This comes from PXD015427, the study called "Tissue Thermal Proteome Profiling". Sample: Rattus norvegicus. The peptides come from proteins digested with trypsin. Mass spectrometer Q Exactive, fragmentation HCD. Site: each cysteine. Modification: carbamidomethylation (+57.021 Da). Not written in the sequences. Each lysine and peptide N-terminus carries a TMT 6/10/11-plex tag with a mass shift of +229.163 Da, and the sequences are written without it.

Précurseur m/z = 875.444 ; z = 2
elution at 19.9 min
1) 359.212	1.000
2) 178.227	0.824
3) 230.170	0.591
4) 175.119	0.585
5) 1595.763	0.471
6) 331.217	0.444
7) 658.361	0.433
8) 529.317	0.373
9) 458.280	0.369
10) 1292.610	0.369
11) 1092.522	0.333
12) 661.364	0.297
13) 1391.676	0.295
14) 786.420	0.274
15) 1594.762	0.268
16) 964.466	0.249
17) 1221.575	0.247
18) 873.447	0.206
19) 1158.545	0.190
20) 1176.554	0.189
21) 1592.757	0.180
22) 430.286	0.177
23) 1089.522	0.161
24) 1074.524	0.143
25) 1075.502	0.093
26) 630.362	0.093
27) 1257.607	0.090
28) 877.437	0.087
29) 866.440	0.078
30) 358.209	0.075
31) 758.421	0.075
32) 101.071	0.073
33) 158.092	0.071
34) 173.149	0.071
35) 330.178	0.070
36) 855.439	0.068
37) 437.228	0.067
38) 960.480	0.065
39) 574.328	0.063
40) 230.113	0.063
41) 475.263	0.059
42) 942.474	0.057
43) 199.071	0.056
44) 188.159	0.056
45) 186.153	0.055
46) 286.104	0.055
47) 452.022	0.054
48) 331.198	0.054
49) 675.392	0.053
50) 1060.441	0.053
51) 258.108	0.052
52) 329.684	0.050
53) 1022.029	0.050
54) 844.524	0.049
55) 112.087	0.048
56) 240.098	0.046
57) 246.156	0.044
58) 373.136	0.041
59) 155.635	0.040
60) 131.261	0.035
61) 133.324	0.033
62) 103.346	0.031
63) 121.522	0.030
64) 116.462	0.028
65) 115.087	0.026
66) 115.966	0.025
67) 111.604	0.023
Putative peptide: EVAEQSSESVQTAR, 99%
Chemical formula: C68[13C]4H121N20[15N]O29 | Theoretical neutral mass: 1748.8744 Da | Species: Rattus norvegicus | Observed mass: 1748.873 Da
Annotated peaks:
| m/z | ion |
|---|---|
| 101.071 | imm. Q |
| 112.087 | imm. R-NH3 |
| 158.092 | y(1)-NH3 |
| 175.119 | y(1) |
| 230.113 | int QT |
| 230.170 | intact tag |
| 240.098 | int EQ-H2O |
| 246.156 | y(2) |
| 258.108 | int EQ |
| 330.178 | y(3)-NH3 |
| 331.217 | a(1) |
| 359.212 | b(1) |
| 430.286 | a(2) |
| 458.280 | b(2) |
| 475.263 | y(4) |
| 529.317 | b(3) |
| 574.328 | y(5) |
| 630.362 | a(4) |
| 658.361 | b(4) |
| 661.364 | y(6) |
| 758.421 | a(5) |
| 786.420 | b(5) |
| 855.439 | b(6)-H2O |
| 866.440 | prec-H2O++ |
| 873.447 | b(6) |
| 877.437 | y(8) |
| 942.474 | b(7)-H2O |
| 960.480 | b(7) |
| 964.466 | y(9) |
| 1074.524 | y(10)-H2O |
| 1075.502 | y(10)-NH3 |
| 1089.522 | b(8) |
| 1092.522 | y(10) |
| 1158.545 | b(9)-H2O |
| 1176.554 | b(9) |
| 1221.575 | y(11) |
| 1257.607 | b(10)-H2O |
| 1292.610 | y(12) |
| 1391.676 | y(13) |